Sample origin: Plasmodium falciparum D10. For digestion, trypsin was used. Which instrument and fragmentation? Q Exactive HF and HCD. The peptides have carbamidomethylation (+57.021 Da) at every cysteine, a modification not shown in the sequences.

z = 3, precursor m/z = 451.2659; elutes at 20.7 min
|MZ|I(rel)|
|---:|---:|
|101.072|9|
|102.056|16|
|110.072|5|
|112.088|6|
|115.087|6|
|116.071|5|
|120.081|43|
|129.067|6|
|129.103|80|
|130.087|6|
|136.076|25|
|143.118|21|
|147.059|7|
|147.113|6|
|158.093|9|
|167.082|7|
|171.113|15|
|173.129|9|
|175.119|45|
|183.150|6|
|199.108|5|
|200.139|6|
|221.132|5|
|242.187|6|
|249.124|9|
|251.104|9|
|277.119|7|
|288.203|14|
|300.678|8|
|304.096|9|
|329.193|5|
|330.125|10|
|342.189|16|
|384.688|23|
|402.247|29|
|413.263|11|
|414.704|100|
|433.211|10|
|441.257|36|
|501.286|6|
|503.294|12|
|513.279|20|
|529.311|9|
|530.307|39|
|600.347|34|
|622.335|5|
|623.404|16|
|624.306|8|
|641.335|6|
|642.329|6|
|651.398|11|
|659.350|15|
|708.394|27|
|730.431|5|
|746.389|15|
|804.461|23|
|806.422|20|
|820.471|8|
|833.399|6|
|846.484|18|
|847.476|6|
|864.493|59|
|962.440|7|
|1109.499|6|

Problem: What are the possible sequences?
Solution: RNAVPITPTLNR
Probability: 98%
Other contenders: n/a

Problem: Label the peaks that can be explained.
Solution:
- 112.088: Imm-R-NH3
- 158.093: y1-NH3
- 175.119: y1
- 221.132: b4(2+)
- 300.678: y5(2+)
- 342.189: b3
- 402.247: y3
- 413.263: a4
- 441.257: b4
- 503.294: y4
- 600.347: y5
- 623.404: a6
- 651.398: b6

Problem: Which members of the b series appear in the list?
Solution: b3, b4 and b6.

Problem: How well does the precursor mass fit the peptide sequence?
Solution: m/z calculated: 451.2650. Resulting error: +2.0 ppm.

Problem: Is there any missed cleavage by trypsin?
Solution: Yes, 1: after R1.